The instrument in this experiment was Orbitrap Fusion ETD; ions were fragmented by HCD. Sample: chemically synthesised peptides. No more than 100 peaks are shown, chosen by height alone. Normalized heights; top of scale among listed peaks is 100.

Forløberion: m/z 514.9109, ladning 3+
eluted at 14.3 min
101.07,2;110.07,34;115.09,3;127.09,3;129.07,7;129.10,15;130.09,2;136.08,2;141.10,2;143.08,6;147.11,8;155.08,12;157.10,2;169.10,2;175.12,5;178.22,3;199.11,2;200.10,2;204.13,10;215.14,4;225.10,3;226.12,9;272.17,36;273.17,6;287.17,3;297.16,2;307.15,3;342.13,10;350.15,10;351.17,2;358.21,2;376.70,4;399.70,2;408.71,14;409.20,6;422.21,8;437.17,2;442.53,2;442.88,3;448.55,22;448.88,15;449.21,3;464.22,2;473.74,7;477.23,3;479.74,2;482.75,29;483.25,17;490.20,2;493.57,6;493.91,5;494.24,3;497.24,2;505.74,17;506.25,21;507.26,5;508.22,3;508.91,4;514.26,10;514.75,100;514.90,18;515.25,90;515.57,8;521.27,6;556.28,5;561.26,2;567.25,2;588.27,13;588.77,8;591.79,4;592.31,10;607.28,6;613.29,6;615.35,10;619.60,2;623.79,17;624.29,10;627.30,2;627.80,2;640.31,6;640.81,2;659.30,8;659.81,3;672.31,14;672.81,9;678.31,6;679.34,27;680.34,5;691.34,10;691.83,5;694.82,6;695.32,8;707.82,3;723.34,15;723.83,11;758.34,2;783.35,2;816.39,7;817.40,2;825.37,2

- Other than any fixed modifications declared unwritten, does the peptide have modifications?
  Yes. Present: carbamidomethylation on C7 and oxidation on M15.

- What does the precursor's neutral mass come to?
  1541.711 Da. Working: subtract the proton mass 1.00728 from the m/z, then multiply by 3.

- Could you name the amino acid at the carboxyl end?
  It is lysine (K).

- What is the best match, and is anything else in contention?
  GAAPAGC[Carbamidomethyl]AAHSAVAM[Oxidation]GK [very strong, 99%]

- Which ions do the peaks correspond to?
  101.07 a2, 110.07 H immonium, 129.07 b2, 129.10 y1-H2O, 130.09 y1-NH3, 147.11 y1, 200.10 b3, 204.13 y2, 226.12 internal PAG, 287.17 y3-CH4SO, 297.16 b4, 351.17 y3, 358.21 y4-CH4SO, 376.70 y8-CH4SO++, 399.70 y8-H2O++, 408.71 y8++, 409.20 y8++ 13C, 422.21 y4, 448.55 y14+++, 448.88 y14+++ 13C, 449.21 y14+++ 13C2, 479.74 y10++, 493.57 precursor-CH4SO+++, 493.91 precursor-CH4SO+++ 13C, 494.24 precursor-CH4SO+++ 13C2, 508.91 precursor-H2O+++, 514.90 precursor+++, 521.27 y5, 556.28 y12-CH4SO++, 561.26 b13++, 588.27 y12++, 588.77 y12++ 13C, 591.79 y13-CH4SO++, 592.31 y6, 615.35 y7-CH4SO, 623.79 y13++, 624.29 y13++ 13C, 640.31 y14-CH4SO++, 640.81 y14-CH4SO++ 13C, 672.31 y14++, 672.81 y14++ 13C, 679.34 y7, 680.34 y7 13C, 707.82 y15++, 816.39 y8, 817.40 y8 13C